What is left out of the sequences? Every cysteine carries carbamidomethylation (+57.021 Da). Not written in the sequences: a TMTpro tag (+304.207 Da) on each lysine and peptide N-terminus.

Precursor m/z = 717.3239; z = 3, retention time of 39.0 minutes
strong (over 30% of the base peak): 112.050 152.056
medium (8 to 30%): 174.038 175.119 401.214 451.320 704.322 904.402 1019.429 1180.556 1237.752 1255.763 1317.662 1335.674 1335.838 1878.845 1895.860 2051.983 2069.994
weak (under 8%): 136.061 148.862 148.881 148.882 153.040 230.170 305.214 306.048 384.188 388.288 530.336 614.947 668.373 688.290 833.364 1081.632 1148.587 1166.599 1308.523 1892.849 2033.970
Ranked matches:
  RS[+79.9663]LTSSDDAESSEPER (65%)
  RSLT[+79.9663]SSDDAESSEPER (25%)
From protein: Biorientation of chromosomes in cell division protein 1-like 1 (Bod1l, E9Q6J5); Precursor neutral mass: 2148.950 Da
Identified fragments (top candidate):
175.12  y1
401.21  y3
704.32  y6
833.36  y7
904.40  y8
1019.43  y9
1308.52  y12
384.19  y3-NH3
530.34  b2-H3PO4
1148.59  b8-H3PO4
305.21  tag ion

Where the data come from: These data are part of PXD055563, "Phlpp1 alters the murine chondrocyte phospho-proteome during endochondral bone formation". Sample: Mus musculus. Sample conditions: material: chondrocytes; extract: phosphopeptide enriched (Fe-NTA); fraction: 01. The sample was digested using trypsin. The mass spectrometer was Orbitrap Fusion Lumos.